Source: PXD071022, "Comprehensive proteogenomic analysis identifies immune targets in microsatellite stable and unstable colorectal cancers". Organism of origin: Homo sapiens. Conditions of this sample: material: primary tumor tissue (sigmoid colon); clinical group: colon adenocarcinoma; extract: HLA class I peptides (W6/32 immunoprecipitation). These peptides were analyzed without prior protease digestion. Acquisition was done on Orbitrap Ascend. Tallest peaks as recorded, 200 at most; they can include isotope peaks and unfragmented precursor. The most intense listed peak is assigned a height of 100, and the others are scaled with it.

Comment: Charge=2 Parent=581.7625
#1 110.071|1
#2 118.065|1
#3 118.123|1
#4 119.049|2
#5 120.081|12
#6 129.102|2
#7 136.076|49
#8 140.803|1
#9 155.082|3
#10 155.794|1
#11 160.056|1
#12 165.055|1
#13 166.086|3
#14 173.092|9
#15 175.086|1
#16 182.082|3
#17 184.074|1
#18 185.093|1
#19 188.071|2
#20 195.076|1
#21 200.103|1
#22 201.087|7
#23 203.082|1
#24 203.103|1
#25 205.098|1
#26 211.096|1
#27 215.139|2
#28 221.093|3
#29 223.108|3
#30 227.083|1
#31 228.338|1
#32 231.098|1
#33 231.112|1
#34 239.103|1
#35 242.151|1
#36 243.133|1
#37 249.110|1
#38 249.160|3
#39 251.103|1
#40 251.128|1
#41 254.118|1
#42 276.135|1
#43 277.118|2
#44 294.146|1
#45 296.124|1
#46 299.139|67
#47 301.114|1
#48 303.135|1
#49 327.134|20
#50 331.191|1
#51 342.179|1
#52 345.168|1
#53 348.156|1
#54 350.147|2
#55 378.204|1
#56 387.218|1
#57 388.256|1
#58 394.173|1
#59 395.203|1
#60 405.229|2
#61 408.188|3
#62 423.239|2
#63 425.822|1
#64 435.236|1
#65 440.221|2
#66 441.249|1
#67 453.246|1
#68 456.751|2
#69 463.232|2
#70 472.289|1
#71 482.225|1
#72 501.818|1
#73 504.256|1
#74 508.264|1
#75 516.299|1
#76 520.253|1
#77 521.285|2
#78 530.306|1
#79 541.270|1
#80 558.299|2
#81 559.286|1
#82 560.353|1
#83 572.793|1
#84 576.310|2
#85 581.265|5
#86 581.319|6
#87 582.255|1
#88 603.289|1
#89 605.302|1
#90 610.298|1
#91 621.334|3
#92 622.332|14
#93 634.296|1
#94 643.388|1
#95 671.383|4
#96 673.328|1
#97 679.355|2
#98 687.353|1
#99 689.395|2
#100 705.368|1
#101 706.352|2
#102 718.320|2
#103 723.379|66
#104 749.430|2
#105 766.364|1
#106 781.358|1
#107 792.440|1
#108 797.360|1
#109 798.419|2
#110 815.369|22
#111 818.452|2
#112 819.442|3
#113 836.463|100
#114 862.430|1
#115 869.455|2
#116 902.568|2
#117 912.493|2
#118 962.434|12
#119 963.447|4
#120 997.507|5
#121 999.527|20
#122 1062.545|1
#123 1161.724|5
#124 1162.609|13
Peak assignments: 110.071: imm H, 120.081: imm F, 136.076: imm Y, 173.092: a2, 182.082: y1, 201.087: b2, 221.093: y2-H2O, 239.103: y2, 296.124: y3, 348.156: b3, 350.147: int PDH, 408.188: y8++, 463.232: int PDHL, 482.225: b10-H2O++, 520.253: int PDHLG, 603.289: y6, 718.320: y7, 797.360: y8-H2O, 815.369: y8, 962.434: y9
Matches: {"AEFPDHLGGGY": "near certain, 99%"}
Elemental formula: C53H71N13O17
Error: +1.2 ppm
Cleavages seen: 7 of 10
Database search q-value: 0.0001